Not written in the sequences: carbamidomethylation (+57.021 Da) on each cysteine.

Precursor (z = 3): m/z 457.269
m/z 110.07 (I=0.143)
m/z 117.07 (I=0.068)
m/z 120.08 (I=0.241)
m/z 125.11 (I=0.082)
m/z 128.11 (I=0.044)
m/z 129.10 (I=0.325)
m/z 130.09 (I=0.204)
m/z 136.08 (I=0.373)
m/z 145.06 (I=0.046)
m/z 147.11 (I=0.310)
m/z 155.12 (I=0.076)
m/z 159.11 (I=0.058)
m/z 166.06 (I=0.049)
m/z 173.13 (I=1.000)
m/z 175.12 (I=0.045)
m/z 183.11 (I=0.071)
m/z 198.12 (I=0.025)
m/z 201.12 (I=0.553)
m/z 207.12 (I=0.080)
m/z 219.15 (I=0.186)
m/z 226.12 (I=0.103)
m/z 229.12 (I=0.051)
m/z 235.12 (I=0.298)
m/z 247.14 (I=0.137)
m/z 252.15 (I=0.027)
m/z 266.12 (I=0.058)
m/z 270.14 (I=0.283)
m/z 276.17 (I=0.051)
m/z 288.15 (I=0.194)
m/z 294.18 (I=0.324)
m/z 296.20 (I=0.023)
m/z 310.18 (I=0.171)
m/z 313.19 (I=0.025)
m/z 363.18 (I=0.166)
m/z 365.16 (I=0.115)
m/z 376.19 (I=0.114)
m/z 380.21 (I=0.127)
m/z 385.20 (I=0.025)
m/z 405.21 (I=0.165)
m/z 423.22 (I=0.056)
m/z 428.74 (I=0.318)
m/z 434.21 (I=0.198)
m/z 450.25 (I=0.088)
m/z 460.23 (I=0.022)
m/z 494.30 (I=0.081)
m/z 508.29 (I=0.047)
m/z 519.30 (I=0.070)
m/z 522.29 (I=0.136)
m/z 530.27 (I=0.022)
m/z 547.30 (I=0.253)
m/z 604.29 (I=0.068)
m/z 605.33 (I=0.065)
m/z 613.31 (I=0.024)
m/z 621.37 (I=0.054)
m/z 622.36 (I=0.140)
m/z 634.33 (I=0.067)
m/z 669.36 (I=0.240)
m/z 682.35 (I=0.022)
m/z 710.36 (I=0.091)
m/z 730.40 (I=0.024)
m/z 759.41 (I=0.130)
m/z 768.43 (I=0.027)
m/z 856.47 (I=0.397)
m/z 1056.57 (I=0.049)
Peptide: LSLSLPHQAIYK
Posterior probability: 0.90
Theoretical neutral mass: 1368.7765 Da
Bonds covered: 8 of 11
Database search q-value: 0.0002
Protein's organism: Neurospora crassa
Neutral mass: 1368.785 Da
Order not shown by the fragments: L1-S2, S4-L5, A9-I10
Explained peaks: y1 = 147.11 | y2 = 310.18 | y4 = 494.30 | y5 = 622.36 | y6 = 759.41 | y6^2+ = 380.21 | y7 = 856.47 | y7^2+ = 428.74 | y9 = 1056.57 | b2 = 201.12 | y1-H2O = 129.10 | y1-NH3 = 130.09 | y5-NH3 = 605.33 | b2-H2O = 183.11 | b3-H2O = 296.20 | b10-NH3^2+ = 522.29 | a2 = 173.13 | PH-CO internal = 207.12 | PH internal = 235.12 | HQ internal = 266.12 | SLS-H2O internal = 270.14 | SLS internal = 288.15 | QAI internal = 313.19 | PHQ internal = 363.18 | PHQA internal = 434.21 | HQAI internal = 450.25 | PHQAI internal = 547.30 | PHQAIY internal = 710.36 | imm H = 110.07 | imm Y = 136.08

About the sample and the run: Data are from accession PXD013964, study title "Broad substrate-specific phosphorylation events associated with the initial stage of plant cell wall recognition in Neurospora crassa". Organism: Neurospora crassa. Recorded for this sample: strain: FGSC 2489; genotype: wild type; medium: Vogel's salts, pre-grown on 2% sucrose; treatment: glucomannodextrins; dose: 2 mM; time: 2 minute. Cleavage enzyme: trypsin. The instrument in this experiment was Q Exactive.